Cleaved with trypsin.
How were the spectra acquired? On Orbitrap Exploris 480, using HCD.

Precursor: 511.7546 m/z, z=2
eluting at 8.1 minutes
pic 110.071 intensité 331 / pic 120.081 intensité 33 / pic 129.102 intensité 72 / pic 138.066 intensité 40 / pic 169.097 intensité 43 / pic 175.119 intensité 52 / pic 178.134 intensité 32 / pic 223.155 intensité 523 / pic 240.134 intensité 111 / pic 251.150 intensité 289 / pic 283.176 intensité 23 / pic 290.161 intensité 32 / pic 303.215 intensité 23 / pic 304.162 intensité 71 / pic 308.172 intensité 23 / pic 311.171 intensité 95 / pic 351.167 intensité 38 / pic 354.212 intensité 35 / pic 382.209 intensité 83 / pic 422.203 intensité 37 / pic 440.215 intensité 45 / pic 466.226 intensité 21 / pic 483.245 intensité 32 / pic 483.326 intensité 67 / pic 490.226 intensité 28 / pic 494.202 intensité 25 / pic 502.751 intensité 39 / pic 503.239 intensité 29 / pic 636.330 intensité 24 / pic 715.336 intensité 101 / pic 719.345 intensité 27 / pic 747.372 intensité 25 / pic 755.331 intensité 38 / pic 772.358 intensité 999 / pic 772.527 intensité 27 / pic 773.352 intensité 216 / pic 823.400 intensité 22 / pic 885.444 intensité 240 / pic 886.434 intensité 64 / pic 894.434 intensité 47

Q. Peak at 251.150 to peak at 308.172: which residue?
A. The peaks are 57.022 apart, matching glycine (G) with residue mass 57.021.

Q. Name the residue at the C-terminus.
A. R (arginine).

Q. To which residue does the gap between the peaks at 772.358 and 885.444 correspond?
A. Observed 113.086, residue mass 113.084, matched to leucine or isoleucine (L/I).

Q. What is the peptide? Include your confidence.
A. HIGPQGEER (prob. 0.99)

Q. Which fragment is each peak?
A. 175.119 y1, 304.162 y2, 490.226 y4, 715.336 y6, 772.358 y7, 885.444 y8, 251.150 b2, 308.172 b3, 719.345 b7, 755.331 y7-NH3, 290.161 b3-H2O, 223.155 a2, 502.751 precursor-H2O++, 503.239 precursor-NH3++, 110.071 imm(H)

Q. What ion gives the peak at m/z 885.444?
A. m/z 885.444 is assigned as y8, that is, the last 8 residues (IGPQGEER), charge 1+.

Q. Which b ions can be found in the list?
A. b2, b3 and b7.

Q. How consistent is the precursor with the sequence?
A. With a calculated m/z of 511.7543, the error comes to +0.5 ppm.